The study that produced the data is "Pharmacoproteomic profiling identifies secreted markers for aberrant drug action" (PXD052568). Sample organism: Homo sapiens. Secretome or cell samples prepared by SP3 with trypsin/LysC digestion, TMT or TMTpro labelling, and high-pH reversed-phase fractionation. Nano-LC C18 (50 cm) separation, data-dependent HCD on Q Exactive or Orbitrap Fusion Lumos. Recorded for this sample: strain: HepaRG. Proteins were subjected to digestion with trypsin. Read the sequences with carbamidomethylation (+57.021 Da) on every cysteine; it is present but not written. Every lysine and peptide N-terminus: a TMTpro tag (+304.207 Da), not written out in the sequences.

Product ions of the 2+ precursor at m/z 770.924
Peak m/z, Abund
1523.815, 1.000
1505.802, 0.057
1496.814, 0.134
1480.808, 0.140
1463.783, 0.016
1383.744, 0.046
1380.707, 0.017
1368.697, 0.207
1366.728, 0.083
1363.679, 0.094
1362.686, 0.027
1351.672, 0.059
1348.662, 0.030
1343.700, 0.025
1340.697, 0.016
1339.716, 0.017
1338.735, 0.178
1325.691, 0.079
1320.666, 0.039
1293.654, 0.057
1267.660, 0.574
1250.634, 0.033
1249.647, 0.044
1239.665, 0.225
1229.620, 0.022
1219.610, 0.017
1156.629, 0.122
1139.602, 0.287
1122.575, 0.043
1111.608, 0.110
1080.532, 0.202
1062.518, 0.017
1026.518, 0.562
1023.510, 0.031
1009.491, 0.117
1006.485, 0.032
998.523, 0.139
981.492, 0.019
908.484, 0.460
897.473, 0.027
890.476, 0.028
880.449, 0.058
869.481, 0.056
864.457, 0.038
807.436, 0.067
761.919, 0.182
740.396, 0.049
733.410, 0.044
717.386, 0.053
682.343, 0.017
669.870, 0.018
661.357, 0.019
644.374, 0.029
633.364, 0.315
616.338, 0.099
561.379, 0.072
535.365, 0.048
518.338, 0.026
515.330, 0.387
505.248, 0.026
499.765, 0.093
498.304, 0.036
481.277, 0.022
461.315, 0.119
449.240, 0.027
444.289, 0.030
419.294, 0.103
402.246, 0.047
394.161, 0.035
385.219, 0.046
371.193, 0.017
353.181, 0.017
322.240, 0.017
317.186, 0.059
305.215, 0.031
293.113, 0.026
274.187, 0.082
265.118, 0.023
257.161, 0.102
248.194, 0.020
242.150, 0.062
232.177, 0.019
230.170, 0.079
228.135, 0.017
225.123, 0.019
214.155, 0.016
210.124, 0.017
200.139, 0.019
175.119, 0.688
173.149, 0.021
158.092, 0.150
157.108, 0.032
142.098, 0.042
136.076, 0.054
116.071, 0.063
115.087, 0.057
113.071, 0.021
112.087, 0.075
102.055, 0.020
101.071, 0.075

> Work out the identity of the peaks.
Q immonium (101.07), E immonium (102.06), R-NH3 immonium (112.09), Y immonium (136.08), y1-H2O (157.11), y1-NH3 (158.09), y1 (175.12), internal-QV-CO (200.14), internal-LQ-CO (214.16), internal-QV (228.14), internal-LQ (242.15), y2-NH3 (257.16), internal-TY (265.12), y2 (274.19), internal-YE (293.11), cleaved tag (305.22), internal-ELQ-H2O (353.18), internal-ELQ (371.19), y3-NH3 (385.22), internal-TYE (394.16), y3 (402.25), b5++ (449.24), b1 (461.32), y4-NH3 (498.30), b6-NH3++ (505.25), y4 (515.33), b2 (518.34), b3-NH3 (616.34), b3 (633.36), y5 (644.37), b4-NH3 (717.39), parent-H2O++ (761.92), y6 (807.44), a5 (869.48), b5-NH3 (880.45), y7-H2O (890.48), b5 (897.47), y7 (908.48), a6 (998.52), y8-NH3 (1006.49), b6-NH3 (1009.49), y8 (1023.51), b6 (1026.52), y9-H2O (1062.52), y9 (1080.53), a7 (1111.61), b7-NH3 (1122.58), b7 (1139.60), a8 (1239.67), b8-H2O (1249.65), b8-NH3 (1250.63), b8 (1267.66), a9 (1338.74), b9 (1366.73)

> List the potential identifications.
RGDTYELQVR (99%)